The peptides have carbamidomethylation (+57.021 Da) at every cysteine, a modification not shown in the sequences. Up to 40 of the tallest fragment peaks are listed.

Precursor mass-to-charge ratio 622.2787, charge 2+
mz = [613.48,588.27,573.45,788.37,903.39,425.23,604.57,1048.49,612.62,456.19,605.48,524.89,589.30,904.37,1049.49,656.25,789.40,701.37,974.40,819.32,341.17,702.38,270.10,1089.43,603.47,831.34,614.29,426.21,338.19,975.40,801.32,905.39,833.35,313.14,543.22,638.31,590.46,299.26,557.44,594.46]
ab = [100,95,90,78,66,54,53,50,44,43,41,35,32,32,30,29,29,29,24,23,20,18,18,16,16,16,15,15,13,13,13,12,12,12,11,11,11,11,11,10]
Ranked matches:
1. GPDADSLYSYR (prob. 0.99)
PTMs: none; Mass error: -7.1 ppm; Bonds covered: 8 of 10; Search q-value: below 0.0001; Precursor neutral mass: 1242.543 Da
Ions assigned:
m/z 613.48: p-H2O^2
m/z 588.27: y4
m/z 788.37: y6
m/z 903.39: y7
m/z 425.23: y3
m/z 456.19: b5
m/z 589.30: y4+i
m/z 904.37: y7+i
m/z 656.25: b7
m/z 789.40: y6+i
m/z 701.37: y5
m/z 974.40: y8
m/z 819.32: b8
m/z 341.17: b4
m/z 270.10: b3
m/z 1089.43: y9
m/z 426.21: y3+i
m/z 338.19: y2
m/z 975.40: y8+i
m/z 801.32: b8-H2O
m/z 313.14: a4
m/z 543.22: b6
m/z 638.31: b7-H2O

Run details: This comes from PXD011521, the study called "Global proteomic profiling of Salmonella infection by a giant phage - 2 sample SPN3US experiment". The protease here was trypsin. Analysis was carried out on LTQ Orbitrap Velos. MS2 resolution: low (0.5 m/z tolerance).